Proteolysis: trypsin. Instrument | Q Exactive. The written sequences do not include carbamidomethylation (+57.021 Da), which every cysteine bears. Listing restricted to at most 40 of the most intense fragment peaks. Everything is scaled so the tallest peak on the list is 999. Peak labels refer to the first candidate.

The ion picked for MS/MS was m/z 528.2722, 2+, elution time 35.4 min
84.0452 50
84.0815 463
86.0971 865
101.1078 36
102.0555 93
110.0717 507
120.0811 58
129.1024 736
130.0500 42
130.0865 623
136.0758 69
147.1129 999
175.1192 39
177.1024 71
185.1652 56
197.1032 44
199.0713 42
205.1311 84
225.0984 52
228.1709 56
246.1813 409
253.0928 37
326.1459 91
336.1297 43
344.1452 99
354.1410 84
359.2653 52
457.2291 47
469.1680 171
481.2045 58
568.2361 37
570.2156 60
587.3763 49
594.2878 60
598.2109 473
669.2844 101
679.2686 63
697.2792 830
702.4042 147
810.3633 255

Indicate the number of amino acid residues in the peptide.
9 residues in total.

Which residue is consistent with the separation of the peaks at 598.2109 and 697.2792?
Observed difference: 99.0683. Matching residue: valine (V). Residue mass: 99.0684.

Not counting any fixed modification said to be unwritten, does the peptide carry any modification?
Yes. The peptide carries the following: acetylation on the N-terminus.

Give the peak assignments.
m/z 147.1129: y1 +K
m/z 246.1813: y2 +V
m/z 359.2653: y3 +I
m/z 587.3763: y5 +EV
m/z 702.4042: y6 +D
m/z 130.0500: b1 +[Acetyl]-S
m/z 354.1410: b3 +SH
m/z 469.1680: b4 +D
m/z 598.2109: b5 +E
m/z 697.2792: b6 +V
m/z 810.3633: b7 +I
m/z 129.1024: y1-H2O
m/z 130.0865: y1-NH3
m/z 228.1709: y2-H2O
m/z 199.0713: b2-H2O
m/z 336.1297: b3-H2O
m/z 679.2686: b6-H2O
m/z 102.0555: a1
m/z 326.1459: a3
m/z 570.2156: a5
m/z 669.2844: a6
m/z 197.1032: internal-SH-CO
m/z 225.0984: internal-SH
m/z 253.0928: internal-HD
m/z 344.1452: internal-DEV
m/z 457.2291: internal-DEVI
m/z 481.2045: internal-HDEV
m/z 84.0452: Imm-E-H2O
m/z 84.0815: Imm-K-NH3
m/z 86.0971: Imm-L/I
m/z 101.1078: Imm-K
m/z 110.0717: Imm-H

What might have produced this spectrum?
#1 [Acetyl]-SSHDEVIVK, probability 0.99